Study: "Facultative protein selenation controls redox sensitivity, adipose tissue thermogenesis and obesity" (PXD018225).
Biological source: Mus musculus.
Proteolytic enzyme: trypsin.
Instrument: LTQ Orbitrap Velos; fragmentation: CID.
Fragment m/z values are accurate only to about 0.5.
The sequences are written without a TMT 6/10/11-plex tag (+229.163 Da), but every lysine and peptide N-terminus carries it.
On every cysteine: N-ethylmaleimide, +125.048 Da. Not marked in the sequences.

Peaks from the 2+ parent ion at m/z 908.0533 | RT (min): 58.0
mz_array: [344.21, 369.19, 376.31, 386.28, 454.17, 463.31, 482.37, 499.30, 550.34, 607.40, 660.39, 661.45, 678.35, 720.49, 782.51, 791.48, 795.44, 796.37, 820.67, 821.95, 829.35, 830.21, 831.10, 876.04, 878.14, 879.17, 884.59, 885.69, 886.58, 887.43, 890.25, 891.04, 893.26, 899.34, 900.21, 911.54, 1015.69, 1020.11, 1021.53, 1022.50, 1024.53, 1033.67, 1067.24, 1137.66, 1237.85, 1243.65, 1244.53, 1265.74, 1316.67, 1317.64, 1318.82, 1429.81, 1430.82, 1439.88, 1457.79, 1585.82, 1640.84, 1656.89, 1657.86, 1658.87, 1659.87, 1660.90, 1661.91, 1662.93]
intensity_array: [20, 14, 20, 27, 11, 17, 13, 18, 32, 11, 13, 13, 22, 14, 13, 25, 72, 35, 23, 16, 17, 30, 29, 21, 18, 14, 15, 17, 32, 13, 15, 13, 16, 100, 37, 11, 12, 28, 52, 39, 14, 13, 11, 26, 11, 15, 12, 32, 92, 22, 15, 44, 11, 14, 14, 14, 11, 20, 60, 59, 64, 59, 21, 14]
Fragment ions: 376.31 y1 +K, 463.31 y2 +S, 550.34 y3 +S, 678.35 y4 +Q, 791.48 y5 +L, 1033.67 y7 +EL, 1316.67 y9 +PW, 1429.81 y10 +I, 386.28 b1 +R, 499.30 b2 +I, 782.51 b4 +PW, 911.54 b5 +E, 1024.53 b6 +L, 1137.66 b7 +L, 1265.74 b8 +Q, 1439.88 b10 +SS, 720.49 b10^2+, 660.39 y4-H2O, 661.45 y4-NH3, 482.37 b2-NH3, 899.34 precursor-H2O^2+, 1317.64 y9 isotope, 1430.82 y10 isotope
Peptide: RIPWELLQSSK, 0.99
Mods: only the fixed ones | Chemical formula: C78[13C]8H141N19[15N]2O21 | Mass error: +5.5 ppm | Bond coverage: 9 of 10 | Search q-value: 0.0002 | Observed mass: 1814.092 Da